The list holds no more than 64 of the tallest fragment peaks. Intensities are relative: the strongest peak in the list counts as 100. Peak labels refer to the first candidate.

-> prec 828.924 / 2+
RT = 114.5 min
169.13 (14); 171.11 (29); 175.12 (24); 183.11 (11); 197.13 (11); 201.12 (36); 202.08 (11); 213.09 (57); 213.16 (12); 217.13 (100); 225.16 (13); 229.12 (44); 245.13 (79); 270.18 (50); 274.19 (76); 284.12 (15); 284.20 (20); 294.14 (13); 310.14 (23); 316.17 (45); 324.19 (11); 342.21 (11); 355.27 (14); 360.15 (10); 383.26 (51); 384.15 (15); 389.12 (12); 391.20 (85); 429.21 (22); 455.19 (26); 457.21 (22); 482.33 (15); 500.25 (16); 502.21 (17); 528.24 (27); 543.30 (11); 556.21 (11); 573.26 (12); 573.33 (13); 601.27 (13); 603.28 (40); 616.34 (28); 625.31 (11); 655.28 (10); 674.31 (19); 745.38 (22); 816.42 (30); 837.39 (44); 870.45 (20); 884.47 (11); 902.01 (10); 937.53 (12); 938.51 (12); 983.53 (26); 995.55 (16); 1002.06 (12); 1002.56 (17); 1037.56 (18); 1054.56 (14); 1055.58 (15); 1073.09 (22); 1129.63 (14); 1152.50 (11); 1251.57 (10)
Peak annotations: 294.14: y3 +FAG, 391.20: y4 +P, 603.28: y6 +PD, 674.31: y7 +A, 171.11: b2 +VA, 270.18: b3 +V, 383.26: b4 +L, 482.33: b5 +V, 870.45: b9, 983.53: b10 +I, 1054.56: b11 +A, 355.27: a4, 284.12: internal APD, 284.20: internal AVL, 310.14: internal PDP, 316.17: internal PFA, 360.15: internal DPF, 389.12: internal C(cam)GGN, 457.21: internal PDPF, 528.24: internal PDPFA, 1055.58: b11 isotope
Proposed peptide: VAVLVC(cam)GGNIAPDPFAG (confidence 99%)
Mods: carbamidomethylation on C6
Formula: C74H117N19O22S
Theoretical neutral mass: 1655.8341 Da
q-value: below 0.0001
Source protein: Pyridoxal-phosphate dependent enzyme family protein (SPO3341, Q5LN71)
Position in protein: 290-306

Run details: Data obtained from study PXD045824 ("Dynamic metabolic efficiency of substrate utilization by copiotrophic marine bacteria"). Organisms in this study: Alteromonas macleodii and Ruegeria pomeroyi DSS-3. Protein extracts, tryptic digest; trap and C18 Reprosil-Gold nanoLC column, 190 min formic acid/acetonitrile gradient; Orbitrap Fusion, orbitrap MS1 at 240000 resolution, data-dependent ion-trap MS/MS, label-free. Sample details: strain: DSS-3; material: cells; medium: acetate. Protein cleavage by trypsin. Instrument: Orbitrap Fusion.